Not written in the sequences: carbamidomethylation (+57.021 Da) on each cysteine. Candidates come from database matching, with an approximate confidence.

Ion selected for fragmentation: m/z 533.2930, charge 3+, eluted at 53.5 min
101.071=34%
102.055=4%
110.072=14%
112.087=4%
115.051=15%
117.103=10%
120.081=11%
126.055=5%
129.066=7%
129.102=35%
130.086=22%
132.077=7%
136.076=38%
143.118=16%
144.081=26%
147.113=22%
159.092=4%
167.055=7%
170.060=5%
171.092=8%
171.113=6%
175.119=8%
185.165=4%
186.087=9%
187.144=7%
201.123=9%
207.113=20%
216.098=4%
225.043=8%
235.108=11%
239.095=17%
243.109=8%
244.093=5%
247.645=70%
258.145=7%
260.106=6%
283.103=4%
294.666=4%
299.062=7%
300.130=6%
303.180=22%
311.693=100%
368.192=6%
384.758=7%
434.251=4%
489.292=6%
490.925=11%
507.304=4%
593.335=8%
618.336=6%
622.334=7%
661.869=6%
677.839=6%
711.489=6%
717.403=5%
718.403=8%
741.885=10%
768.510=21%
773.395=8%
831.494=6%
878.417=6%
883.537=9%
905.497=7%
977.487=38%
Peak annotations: y1-H2O (129.10); Imm-Q (101.07); y1 (147.11); y1-NH3 (130.09); y7 (768.51); b2 (115.05); y8 (883.54); b3 (243.11); y11^2+ (593.34); y7^2+ (384.76); y6 (711.49); b4 (300.13); Imm-R-NH3 (112.09); b4-NH3 (283.10)
Peptide: GGQGISSQDGPLRVVK - 0.99
Precursor mass error: -0.7 ppm; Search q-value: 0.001; From protein: Gasdermin-E (Gsdme, Q9Z2D3); Residues: 271-286; Taxon: Mus musculus; Observed mass: 1596.857 Da; Termini: one end was not made by the enzyme; Order taken from the database: S6-Q8, P11-V15

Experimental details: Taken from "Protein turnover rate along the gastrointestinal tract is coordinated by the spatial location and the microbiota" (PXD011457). Derived from Mus musculus. Sample details: fraction: SAX fraction pH 11. Digestion: trypsin. Precursors were fragmented using HCD.